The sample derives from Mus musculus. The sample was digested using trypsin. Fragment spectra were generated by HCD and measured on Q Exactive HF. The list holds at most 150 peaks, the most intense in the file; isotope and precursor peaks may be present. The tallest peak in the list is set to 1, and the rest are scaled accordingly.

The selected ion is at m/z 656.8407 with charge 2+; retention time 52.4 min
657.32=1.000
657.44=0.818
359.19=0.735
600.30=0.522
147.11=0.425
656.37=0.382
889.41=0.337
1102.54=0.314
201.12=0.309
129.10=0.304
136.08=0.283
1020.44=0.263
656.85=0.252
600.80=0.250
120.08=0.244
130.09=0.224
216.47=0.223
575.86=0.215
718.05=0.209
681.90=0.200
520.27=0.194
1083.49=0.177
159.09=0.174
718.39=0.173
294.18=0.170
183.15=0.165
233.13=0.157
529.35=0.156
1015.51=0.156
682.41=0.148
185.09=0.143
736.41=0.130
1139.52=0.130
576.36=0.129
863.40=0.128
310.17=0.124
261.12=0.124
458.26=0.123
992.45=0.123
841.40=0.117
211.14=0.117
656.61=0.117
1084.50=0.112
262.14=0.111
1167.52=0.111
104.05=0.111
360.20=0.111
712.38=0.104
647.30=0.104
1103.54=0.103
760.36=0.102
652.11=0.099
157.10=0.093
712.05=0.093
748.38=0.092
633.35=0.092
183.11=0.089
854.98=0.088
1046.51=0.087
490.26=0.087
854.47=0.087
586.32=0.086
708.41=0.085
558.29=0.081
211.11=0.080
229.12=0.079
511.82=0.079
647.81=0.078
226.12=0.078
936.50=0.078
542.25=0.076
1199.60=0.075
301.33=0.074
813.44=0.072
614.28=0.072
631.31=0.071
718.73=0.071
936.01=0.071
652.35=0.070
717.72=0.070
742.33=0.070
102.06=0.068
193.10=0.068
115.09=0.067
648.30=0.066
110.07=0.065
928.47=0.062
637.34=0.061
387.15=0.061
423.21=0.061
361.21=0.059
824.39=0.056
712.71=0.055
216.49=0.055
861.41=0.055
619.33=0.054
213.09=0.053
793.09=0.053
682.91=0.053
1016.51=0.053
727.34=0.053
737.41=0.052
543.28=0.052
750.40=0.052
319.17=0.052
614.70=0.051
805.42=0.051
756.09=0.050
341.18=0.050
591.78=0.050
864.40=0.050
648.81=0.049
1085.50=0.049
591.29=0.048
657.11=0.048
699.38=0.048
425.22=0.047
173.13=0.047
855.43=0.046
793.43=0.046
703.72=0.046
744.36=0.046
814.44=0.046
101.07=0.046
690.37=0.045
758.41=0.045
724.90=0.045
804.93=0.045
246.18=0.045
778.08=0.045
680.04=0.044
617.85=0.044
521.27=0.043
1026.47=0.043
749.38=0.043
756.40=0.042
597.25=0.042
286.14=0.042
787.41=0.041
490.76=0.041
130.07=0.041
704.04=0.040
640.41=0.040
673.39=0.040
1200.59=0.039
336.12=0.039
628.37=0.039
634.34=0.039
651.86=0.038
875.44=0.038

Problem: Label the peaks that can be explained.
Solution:
y1: 147.11
y2: 262.14
y3: 359.19
y4: 458.26
y5: 586.32
y7: 813.44
y8: 928.47
y9: 1015.51
y10: 1102.54
y11: 1199.60
y11^2+: 600.30
b2: 211.14
b6: 614.28
b8: 855.43
y1-H2O: 129.10
y1-NH3: 130.09
y3-H2O: 341.18
y11-H2O^2+: 591.29
y11-NH3^2+: 591.78
b6-NH3: 597.25
a2: 183.15
PSSD internal: 387.15
Q immonium: 101.07
y3 isotope: 360.20
y11^2+ isotope: 600.80
y9 isotope: 1016.51
y10 isotope: 1103.54

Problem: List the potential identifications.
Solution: LPSSDNLQVPDK 99%
Apparently also in the isolation window: REHLTVWGNANSEIVDK/3 at m/z 656.67, with y3 361.21, b3 423.21, b5 637.34, y6 690.37, b6 736.41, y8 875.44, y10 1046.51